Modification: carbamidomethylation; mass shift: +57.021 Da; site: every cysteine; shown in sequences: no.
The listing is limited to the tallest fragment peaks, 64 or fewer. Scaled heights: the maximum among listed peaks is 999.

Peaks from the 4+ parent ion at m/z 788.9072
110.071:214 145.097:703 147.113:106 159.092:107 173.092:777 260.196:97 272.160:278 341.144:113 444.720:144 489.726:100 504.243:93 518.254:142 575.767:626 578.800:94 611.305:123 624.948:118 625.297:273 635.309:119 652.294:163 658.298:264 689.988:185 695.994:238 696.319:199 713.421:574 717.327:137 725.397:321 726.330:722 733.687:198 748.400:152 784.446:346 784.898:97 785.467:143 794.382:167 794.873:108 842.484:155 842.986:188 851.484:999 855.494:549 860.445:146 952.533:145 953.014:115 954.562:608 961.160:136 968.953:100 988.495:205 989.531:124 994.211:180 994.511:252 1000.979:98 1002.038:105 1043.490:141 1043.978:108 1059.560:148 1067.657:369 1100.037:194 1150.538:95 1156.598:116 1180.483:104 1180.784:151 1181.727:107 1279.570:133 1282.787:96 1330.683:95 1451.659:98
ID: TAVIDHHNFDVSDPGEHTLIVAAPENLLK (prob. 99%)
Modifications: none | Chemical formula: C140H218N38O45 | Calculated mass: 3151.5938 Da | Backbone bonds with an ion: 15 of 28 | Observed mass: 3151.600 Da | Residues whose order the peaks leave open: T1-A2, I4-N8, S12-D13, P14-T18, P24-L27
Fragment annotation:
ion	m/z
y1	147.113
y2	260.196
y6	713.421
y7	784.446
y8	855.494
y9	954.562
y10	1067.657
y16++	851.484
y19++	1002.038
y20++	1059.560
y26+++	961.160
b2	173.092
b3	272.160
b8++	444.720
b9++	518.254
b10	1150.538
b10++	575.767
b11++	625.297
b13	1451.659
b13++	726.330
b18+++	658.298
b19++	1043.490
b19+++	695.994
b20++	1100.037
b20+++	733.687
y16-H2O++	842.484
b13-H2O++	717.327
a2	145.097
internal-PEN	341.144
Imm-H	110.071
y16-H2O++ M+1	842.986

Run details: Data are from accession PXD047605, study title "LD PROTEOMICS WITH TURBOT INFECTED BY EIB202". Sample from Scophthalmus maximus. Protease for the digest: trypsin. Which instrument and fragmentation? Q Exactive HF and HCD.